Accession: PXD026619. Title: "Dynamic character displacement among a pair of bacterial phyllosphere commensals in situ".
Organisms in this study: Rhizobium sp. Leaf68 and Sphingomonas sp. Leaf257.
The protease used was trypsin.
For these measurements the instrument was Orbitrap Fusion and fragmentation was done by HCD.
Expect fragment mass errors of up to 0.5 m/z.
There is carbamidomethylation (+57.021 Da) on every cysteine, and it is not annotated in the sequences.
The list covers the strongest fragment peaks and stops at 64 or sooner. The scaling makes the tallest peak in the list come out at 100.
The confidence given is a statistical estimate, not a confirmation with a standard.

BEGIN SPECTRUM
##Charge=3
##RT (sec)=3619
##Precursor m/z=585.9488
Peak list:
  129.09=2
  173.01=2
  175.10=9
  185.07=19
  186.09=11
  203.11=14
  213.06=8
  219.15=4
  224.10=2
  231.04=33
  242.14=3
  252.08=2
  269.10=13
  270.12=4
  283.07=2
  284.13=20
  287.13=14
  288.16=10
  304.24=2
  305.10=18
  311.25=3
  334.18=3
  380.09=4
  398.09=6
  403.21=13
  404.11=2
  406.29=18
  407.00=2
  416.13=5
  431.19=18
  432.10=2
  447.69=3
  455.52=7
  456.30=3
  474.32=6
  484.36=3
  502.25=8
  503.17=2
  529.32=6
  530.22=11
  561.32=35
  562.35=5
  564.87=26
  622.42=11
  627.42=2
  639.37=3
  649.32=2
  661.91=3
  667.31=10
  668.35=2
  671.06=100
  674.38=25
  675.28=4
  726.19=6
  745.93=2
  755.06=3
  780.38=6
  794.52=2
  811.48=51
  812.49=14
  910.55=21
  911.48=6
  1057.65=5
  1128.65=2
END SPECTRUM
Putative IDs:
1) DDGQPDAFVHISAVER, 99%
Theoretical neutral mass: 1754.8224 Da; Precursor mass error: +1.2 ppm; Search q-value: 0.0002; Observed mass: 1754.825 Da; Order not shown by the fragments: G3-Q4
Assignments: 175.10 -> y1; 304.24 -> y2; 403.21 -> y3; 474.32 -> y4; 561.32 -> y5; 674.38 -> y6; 811.48 -> y7; 406.29 -> y7++; 910.55 -> y8; 1057.65 -> y9; 529.32 -> y9++; 1128.65 -> y10; 564.87 -> y10++; 622.42 -> y11++; 671.06 -> y12++; 231.04 -> b2; 416.13 -> b4; 287.13 -> y2-NH3; 794.52 -> y7-NH3; 213.06 -> b2-H2O; 398.09 -> b4-H2O; 203.11 -> a2; 404.11 -> y3 isotope; 562.35 -> y5 isotope; 675.28 -> y6 isotope; 812.49 -> y7 isotope; 911.48 -> y8 isotope